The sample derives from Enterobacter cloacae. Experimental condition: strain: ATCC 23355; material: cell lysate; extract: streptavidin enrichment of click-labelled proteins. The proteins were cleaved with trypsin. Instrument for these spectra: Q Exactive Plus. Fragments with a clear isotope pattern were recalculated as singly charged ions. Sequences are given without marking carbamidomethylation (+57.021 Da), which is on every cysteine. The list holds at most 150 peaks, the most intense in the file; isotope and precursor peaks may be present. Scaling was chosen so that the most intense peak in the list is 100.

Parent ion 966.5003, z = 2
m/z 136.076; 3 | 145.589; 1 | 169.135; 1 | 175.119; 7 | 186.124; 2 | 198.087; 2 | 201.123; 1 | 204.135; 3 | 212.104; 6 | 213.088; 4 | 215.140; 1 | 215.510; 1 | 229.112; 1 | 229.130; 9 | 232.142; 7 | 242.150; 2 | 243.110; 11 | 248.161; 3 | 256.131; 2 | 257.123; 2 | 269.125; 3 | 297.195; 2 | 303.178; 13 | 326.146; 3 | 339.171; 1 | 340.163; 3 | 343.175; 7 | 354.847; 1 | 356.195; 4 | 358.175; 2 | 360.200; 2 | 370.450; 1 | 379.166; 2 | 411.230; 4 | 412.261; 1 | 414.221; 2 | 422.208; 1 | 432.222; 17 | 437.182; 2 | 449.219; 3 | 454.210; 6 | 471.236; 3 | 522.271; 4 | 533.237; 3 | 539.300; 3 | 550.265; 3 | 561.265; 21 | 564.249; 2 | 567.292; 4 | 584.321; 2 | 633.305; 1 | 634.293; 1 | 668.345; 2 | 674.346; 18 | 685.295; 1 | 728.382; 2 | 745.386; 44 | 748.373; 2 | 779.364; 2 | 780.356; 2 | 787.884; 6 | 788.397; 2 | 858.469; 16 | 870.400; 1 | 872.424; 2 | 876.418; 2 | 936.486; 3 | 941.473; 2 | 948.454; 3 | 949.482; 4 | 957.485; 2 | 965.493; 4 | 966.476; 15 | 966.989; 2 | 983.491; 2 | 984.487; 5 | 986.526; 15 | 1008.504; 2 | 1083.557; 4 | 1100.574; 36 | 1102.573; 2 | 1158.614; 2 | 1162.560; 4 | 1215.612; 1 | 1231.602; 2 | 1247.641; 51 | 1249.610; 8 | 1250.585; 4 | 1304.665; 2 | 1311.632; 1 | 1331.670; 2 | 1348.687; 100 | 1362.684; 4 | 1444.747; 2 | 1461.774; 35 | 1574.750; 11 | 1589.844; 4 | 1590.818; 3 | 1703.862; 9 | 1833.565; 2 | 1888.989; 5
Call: GK[Carbamyl]NQLTFNQIALEEAGR
Match probability: 0.85
Competing matches: something else (prob. 0.15)
Molecular formula: C82H134N26O28; Share of listed intensity explained: 71%; Cleavages seen: 15 of 16; Measured neutral mass: 1930.986 Da; Residues whose order the peaks leave open: G1-K2
Assignments:
175.12  y1
212.10  b2-NH3
215.14  internal LT
229.13  b2
232.14  y2
242.15  internal QL
243.11  internal NQ
303.18  y3
326.15  b3-NH3
343.18  b3
356.20  internal NQL
432.22  y4
454.21  b4-NH3
471.24  b4
561.27  y5
567.29  b5-NH3
584.32  b5
668.35  b6-NH3
674.35  y6
745.39  y7
858.47  y8
986.53  y9
1083.56  y10-NH3
1100.57  y10
1247.64  y11
1331.67  y12-NH3
1348.69  y12
1444.75  y13-NH3
1461.77  y13
1589.84  y14
1703.86  y15